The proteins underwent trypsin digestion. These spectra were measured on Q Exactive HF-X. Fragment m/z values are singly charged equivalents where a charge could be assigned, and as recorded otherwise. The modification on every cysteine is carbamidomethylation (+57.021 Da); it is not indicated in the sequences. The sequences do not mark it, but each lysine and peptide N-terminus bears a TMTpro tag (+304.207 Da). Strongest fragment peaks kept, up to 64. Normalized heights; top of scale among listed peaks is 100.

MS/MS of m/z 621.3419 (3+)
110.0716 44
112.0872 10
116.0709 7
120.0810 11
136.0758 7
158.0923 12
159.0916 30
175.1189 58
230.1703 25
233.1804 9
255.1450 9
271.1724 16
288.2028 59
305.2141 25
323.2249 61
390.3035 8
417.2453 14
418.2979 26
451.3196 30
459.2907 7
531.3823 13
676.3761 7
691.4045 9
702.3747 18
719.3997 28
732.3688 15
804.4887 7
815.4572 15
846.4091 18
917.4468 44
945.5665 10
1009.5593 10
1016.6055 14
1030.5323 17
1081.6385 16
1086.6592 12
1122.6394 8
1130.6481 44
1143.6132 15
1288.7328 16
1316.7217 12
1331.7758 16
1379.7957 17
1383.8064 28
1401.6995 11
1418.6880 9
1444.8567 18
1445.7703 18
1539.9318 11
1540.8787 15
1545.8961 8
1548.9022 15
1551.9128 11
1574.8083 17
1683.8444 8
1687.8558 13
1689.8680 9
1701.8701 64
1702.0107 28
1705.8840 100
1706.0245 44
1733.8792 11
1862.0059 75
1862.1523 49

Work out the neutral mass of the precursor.
First m/z − 1.00728, then × 3: 1861.004 Da.

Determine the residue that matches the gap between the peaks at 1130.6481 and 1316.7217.
They sit 186.0736 apart, and that matches tryptophan (W) (residue mass 186.0793).

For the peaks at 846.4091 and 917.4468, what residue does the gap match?
They sit 71.0377 apart, and that matches alanine (A) (residue mass 71.0371).

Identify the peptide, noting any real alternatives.
REELIANWEQ(+0.98)IR
Posterior probability: 99%

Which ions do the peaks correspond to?
112.09 is imm. R-NH3, 158.09 is y1-NH3, 159.09 is imm. W, 175.12 is y1, 288.20 is y2, 305.21 is cleaved tag, 417.25 is y3, 691.40 is a3, 702.37 is b3-NH3, 719.40 is b3, 732.37 is y5, 815.46 is b4-NH3, 846.41 is y6, 917.45 is y7, 945.57 is b5, 1016.61 is b6, 1030.53 is y8, 1130.65 is b7, 1143.61 is y9, 1288.73 is a8, 1316.72 is b8, 1401.70 is y11, 1445.77 is b9, 1574.81 is b10, 1862.01 is precursor

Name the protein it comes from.
Spectrin alpha chain, non-erythrocytic 1 (SPTAN1, A0A9F2WB58), residues 348 to 359.